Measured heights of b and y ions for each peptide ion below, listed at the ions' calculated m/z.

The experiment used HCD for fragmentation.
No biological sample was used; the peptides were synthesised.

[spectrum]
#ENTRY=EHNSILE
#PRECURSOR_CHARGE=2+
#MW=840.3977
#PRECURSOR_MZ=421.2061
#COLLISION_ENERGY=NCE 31
148.060;1000 [y1]
261.145;270 [y2]
267.109;410 [b2]
381.152;250 [b3]
468.184;510 [b4]
581.268;240 [b5]
694.352;60 [b6]

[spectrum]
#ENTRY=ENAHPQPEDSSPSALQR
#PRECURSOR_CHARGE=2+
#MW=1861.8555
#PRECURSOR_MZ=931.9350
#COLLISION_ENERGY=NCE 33
175.119;60 [y1]
244.093;30 [b2]
303.178;20 [y2]
315.130;40 [b3]
416.262;30 [y3]
452.189;540 [b4]
549.242;30 [b5]
593.789;60 [y11^2+]
671.383;80 [y6]
677.300;180 [b6]
706.344;120 [y13^2+]
758.416;50 [y7]
774.874;110 [y14^2+]
810.392;40 [y15^2+]
845.448;290 [y8]
867.414;40 [y16^2+]
903.396;10 [b8]
960.474;80 [y9]
1018.422;50 [b9]
1089.517;20 [y10]
1186.570;600 [y11]
1192.487;10 [b11]
1314.628;50 [y12]
1411.681;1000 [y13]

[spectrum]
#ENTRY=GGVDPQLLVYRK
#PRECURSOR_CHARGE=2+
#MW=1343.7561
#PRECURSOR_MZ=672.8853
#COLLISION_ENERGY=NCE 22
147.113;10 [y1]
214.119;50 [b3]
303.214;20 [y2]
329.146;130 [b4]
466.277;60 [y3]
508.816;1000 [y8^2+]
554.257;20 [b6]
565.346;70 [y4]
566.330;150 [y9^2+]
599.833;20 [b11^2+]
615.864;40 [y10^2+]
667.341;50 [b7]
678.430;80 [y5]
780.425;40 [b8]
791.514;30 [y6]
879.493;20 [b9]
919.572;10 [y7]
1016.625;160 [y8]
1131.652;30 [y9]

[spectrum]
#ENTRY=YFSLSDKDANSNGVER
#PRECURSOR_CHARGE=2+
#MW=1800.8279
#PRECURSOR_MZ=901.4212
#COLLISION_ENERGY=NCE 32
175.119;316 [y1]
304.162;105 [y2]
311.139;684 [b2]
398.171;684 [b3]
460.251;105 [y4]
545.268;211 [y10^2+]
574.294;105 [y5]
602.781;105 [y11^2+]
646.297;368 [y12^2+]
661.326;211 [y6]
700.310;53 [b13^2+]
702.839;316 [y13^2+]
746.355;1000 [y14^2+]
775.369;316 [y7]
819.890;368 [y15^2+]
846.406;737 [y8]
956.436;158 [b8]
961.433;947 [y9]
1089.528;684 [y10]
1204.555;526 [y11]
1291.587;947 [y12]
1404.671;211 [y13]
1491.703;316 [y14]

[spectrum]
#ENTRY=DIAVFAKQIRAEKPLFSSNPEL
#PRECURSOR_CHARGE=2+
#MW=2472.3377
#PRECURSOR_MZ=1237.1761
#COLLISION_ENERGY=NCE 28
300.155;167 [b3]
358.197;222 [y3]
399.224;111 [b4]
646.304;111 [y6]
914.528;167 [b16^2+]
929.015;56 [y16^2+]
958.044;111 [b17^2+]
1001.560;111 [b18^2+]
1003.509;278 [y9]
1038.068;56 [y18^2+]
1058.581;1000 [b19^2+]
1087.602;56 [y19^2+]
1107.108;56 [b20^2+]
1131.604;56 [y10]
1142.668;56 [b10]
1171.629;389 [b21^2+]
1179.663;167 [y21^2+]
1342.748;56 [b12]
1470.843;111 [b13]

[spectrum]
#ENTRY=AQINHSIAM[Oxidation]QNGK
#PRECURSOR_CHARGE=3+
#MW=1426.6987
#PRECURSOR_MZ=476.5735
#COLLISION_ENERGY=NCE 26
147.113;10 [y1]
200.103;430 [b2]
204.134;40 [y2]
313.187;20 [b3]
318.177;40 [y3]
326.164;40 [b6^2+]
332.658;50 [y6^2+]
382.706;20 [b7^2+]
446.236;60 [y4]
501.245;260 [y9^2+]
558.267;250 [y10^2+]
593.271;130 [y5]
614.809;1000 [y11^2+]
651.321;50 [b6]
664.308;320 [y6]
678.838;100 [y12^2+]
764.405;30 [b7]
777.392;80 [y7]
835.442;10 [b8]
864.424;140 [y8]
1001.483;30 [y9]

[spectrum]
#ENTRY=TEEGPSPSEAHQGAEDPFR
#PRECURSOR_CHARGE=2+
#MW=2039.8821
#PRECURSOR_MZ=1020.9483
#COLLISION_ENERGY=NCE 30
175.119;125 [y1]
231.098;83 [b2]
417.162;28 [b4]
419.240;1000 [y3]
534.267;42 [y4]
720.829;222 [y13^2+]
791.368;111 [y7]
812.871;83 [y15^2+]
841.382;222 [y16^2+]
905.903;42 [y17^2+]
919.427;111 [y8]
1056.486;153 [y9]
1122.470;28 [b11]
1127.523;56 [y10]
1250.528;83 [b12]
1440.650;111 [y13]
1622.656;83 [b16]

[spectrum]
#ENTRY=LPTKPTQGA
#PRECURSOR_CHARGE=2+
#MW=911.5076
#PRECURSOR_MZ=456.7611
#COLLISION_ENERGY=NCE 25
147.076;40 [y2]
211.144;60 [b2]
383.727;20 [b7^2+]
400.219;1000 [y8^2+]
412.237;20 [b8^2+]
473.235;70 [y5]
601.330;30 [y6]
702.378;200 [y7]
766.446;40 [b7]
799.431;170 [y8]

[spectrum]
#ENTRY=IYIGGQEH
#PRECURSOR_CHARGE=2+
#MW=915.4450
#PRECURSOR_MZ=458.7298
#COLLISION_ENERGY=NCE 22
156.077;20 [y1]
277.155;540 [b2]
285.119;10 [y2]
320.656;80 [y6^2+]
390.239;50 [b3]
402.188;40 [y7^2+]
447.260;10 [b4]
470.199;60 [y4]
527.221;450 [y5]
640.305;1000 [y6]
803.368;180 [y7]

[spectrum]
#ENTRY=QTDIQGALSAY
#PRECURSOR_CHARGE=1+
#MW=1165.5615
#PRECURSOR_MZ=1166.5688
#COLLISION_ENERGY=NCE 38
182.081;203 [y1]
230.114;562 [b2]
253.118;62 [y2]
340.150;109 [y3]
345.140;1000 [b3]
458.225;312 [b4]
586.283;109 [b5]
714.342;47 [b7]

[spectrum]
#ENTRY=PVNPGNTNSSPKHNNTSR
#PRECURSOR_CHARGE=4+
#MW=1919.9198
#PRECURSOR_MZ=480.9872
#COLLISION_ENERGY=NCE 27
197.128;290 [b2]
262.151;20 [y2]
296.146;20 [y5^2+]
311.171;430 [b3]
318.502;30 [y8^3+]
347.513;20 [y9^3+]
363.199;50 [y3]
364.675;90 [y6^2+]
376.523;40 [y10^3+]
414.538;40 [y11^3+]
428.723;50 [y7^2+]
448.220;190 [y12^3+]
465.246;140 [b5]
477.242;570 [y4]
486.234;20 [y13^3+]
505.242;30 [y14^3+]
520.250;40 [b15^3+]
520.765;270 [y9^2+]
537.593;1000 [y15^3+]
564.281;750 [y10^2+]
575.607;420 [y16^3+]
579.289;210 [b6]
591.284;80 [y5]
621.303;470 [y11^2+]
671.827;220 [y12^2+]
680.336;60 [b7]
728.343;120 [y6]
728.848;110 [y13^2+]
757.359;110 [y14^2+]
805.885;130 [y15^2+]
953.491;20 [y8]

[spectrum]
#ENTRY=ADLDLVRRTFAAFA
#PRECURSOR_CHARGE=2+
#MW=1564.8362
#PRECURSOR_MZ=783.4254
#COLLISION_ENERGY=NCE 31
237.123;10 [y2]
576.338;70 [y10^2+]
690.393;170 [y12^2+]
747.907;30 [y13^2+]
783.415;1000 [y7]